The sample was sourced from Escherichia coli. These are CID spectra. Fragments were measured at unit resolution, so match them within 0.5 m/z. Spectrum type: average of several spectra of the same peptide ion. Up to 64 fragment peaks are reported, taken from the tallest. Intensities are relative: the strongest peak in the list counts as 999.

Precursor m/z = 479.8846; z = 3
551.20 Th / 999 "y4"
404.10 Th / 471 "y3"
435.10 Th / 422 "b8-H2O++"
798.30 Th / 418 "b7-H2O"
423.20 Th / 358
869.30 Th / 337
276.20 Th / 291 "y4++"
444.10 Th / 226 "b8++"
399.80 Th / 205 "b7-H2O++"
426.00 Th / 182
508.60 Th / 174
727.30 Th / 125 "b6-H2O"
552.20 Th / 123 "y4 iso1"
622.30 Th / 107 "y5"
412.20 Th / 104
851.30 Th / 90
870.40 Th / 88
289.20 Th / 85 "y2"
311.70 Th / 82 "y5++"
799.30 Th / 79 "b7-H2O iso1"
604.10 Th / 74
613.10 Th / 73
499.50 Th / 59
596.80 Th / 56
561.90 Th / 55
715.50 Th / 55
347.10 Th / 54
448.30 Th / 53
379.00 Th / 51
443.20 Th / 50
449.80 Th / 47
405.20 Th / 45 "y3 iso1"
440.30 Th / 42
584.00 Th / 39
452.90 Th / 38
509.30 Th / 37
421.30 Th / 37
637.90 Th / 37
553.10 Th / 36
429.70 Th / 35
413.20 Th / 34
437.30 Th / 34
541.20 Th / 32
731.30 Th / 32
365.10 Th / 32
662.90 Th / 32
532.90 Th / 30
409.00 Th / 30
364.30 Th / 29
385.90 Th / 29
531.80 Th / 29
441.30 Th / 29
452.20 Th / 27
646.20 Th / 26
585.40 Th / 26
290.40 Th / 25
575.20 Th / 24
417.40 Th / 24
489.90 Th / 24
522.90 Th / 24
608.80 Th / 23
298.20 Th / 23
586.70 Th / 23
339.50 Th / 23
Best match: EWDKADAAFDNR
How sure: 99%
PTMs: none | Intensity explained: 56% | Cleavages seen: 4 of 11 | Source protein: UPF0482 protein YnfB (ynfB, P76170)